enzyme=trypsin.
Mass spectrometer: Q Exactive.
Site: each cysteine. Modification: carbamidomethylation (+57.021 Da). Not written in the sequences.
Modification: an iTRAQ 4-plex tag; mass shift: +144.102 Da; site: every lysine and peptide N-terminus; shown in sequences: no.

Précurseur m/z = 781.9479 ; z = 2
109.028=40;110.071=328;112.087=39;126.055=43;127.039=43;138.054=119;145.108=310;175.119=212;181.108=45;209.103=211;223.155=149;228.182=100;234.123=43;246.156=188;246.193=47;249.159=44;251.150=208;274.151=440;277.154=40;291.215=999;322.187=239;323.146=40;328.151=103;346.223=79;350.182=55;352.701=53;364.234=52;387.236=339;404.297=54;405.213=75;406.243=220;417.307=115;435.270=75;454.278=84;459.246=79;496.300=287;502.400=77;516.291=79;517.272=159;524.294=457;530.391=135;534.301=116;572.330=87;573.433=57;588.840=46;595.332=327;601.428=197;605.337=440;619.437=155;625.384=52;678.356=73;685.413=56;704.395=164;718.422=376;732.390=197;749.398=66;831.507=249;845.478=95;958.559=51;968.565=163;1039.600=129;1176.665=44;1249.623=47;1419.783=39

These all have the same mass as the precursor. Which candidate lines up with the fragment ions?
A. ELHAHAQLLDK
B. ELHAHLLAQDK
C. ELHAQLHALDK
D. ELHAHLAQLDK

B; ELHAHLLAQDK. Counting the matched b and y ions gives 12 for A, 17 for B, 10 for C and 14 for D.

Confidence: 99%
Fragment annotation: 291.22 (y1 +K); 406.24 (y2 +D); 534.30 (y3 +Q); 605.34 (y4 +A); 718.42 (y5 +L); 831.51 (y6 +L); 968.57 (y7 +H); 1039.60 (y8 +A); 1176.67 (y9 +H); 588.84 (y9++); 274.15 (b1 +E); 387.24 (b2 +L); 524.29 (b3 +H); 595.33 (b4 +A); 732.39 (b5 +H); 845.48 (b6 +L); 958.56 (b7 +L); 516.29 (y3-H2O); 517.27 (y3-NH3); 246.16 (a1); 496.30 (a3); 704.40 (a5); 181.11 (int(HA-CO)); 209.10 (int(HA)); 223.16 (int(LH-CO)); 251.15 (int(LH)); 322.19 (int(LHA)); 364.23 (int(HLL)); 435.27 (int(AHLL)); 459.25 (int(LHAH)); 110.07 (immonium H); 145.11 (tag ion)